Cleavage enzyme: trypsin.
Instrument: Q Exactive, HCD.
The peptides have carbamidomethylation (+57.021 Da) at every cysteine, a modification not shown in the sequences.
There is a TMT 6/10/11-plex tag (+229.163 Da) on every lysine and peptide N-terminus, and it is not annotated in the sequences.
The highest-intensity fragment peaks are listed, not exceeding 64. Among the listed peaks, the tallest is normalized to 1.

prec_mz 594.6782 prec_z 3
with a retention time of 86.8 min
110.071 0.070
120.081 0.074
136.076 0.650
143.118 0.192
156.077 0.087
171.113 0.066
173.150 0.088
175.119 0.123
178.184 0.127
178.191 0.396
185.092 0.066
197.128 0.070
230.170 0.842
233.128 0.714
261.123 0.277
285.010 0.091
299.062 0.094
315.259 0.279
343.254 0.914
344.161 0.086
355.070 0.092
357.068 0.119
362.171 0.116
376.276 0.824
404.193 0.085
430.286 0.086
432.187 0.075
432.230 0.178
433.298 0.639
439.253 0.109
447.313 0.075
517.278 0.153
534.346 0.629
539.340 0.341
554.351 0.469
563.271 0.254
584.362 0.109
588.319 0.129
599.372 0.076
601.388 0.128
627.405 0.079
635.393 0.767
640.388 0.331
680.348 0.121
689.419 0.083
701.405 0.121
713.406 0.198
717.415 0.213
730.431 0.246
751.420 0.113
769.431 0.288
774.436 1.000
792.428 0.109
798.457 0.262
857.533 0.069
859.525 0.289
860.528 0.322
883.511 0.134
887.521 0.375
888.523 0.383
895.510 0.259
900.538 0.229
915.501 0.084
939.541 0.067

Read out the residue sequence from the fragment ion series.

The uncharged mass of the precursor at m/z 594.6782 (3+) is 1781.013 Da.

Starting from water plus a proton (19.018), the y series reads from the C-terminus:
y1 376.276: +357.258 = K(+229.16)
y2 433.298: +57.022 = G
y3 534.346: +101.048 = T
y4 635.393: +101.047 = T
y5 798.457: +163.064 = Y
y6 895.510: +97.053 = P
From the last y ion to the whole peptide (MH+): 886.51 = an open gap

Beginning at a proton (1.007), read the b ions from the N-terminus:
b1 343.254: +342.247 = L/I with the terminal +229.16
b(n) 554.351: +211.097 = tentatively N + P, order unknown
b(n) 717.415: +163.064 = Y
b(n) 774.436: +57.021 = G
b(n) 887.521: +113.085 = L/I

Result: L(211.097 Da)YGLPYTTGK, incomplete where a mass is shown. Any L could be I.

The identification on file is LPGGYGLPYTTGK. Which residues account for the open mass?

PGG weighs 211.096, for the gap of 211.097.
Total: 1781.013 Da calculated, 1781.013 Da from the precursor.

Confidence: 0.99
Labelled peaks:
| m/z | ion |
|---|---|
| 136.076 | imm Y |
| 143.118 | int(GL-CO) |
| 171.113 | int(GL) |
| 230.170 | tag ion |
| 233.128 | int(PY-CO) |
| 261.123 | int(PY) |
| 315.259 | a1+ |
| 343.254 | b1+ |
| 344.161 | int(PYT-H2O) |
| 362.171 | int(PYT) |
| 376.276 | y1+ |
| 432.187 | int(PGGYG) |
| 433.298 | y2+ |
| 439.253 | y6-H2O++ |
| 534.346 | y3+ |
| 554.351 | b4+ |
| 635.393 | y4+ |
| 689.419 | a5+ |
| 717.415 | b5+ |
| 774.436 | b6+ |
| 798.457 | y5+ |
| 859.525 | a7+ |
| 887.521 | b7+ |
| 888.523 | b7+ M+1 |
| 895.510 | y6+ |